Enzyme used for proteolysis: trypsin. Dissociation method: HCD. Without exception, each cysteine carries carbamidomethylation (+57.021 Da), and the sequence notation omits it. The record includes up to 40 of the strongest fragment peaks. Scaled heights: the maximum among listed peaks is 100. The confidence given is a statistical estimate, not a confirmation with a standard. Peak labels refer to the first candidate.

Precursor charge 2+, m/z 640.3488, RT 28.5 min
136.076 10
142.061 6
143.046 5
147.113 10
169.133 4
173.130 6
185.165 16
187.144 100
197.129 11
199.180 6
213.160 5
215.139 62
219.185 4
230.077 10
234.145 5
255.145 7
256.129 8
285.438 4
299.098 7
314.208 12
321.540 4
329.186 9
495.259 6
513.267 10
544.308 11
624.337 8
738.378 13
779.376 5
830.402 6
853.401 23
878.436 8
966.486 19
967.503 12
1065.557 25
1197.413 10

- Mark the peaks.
  147.113 is y1 +K, 624.337 is y6, 738.378 is y7 +N, 853.401 is y8 +D, 966.486 is y9 +I, 1065.557 is y10 +V, 215.139 is b2 +TI, 314.208 is b3 +V, 197.129 is b2-H2O, 187.144 is a2, 185.165 is int. IV-CO, 213.160 is int. IV, 230.077 is int. DN, 136.076 is imm. Y

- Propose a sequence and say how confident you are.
  TIVIDNGSGYIK
Conf.: very strong

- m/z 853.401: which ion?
  m/z 853.401 corresponds to y8, i.e. the last 8 residues (DNGSGYIK), charge 1+.

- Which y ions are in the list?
  y1, y6, y7, y8, y9 and y10.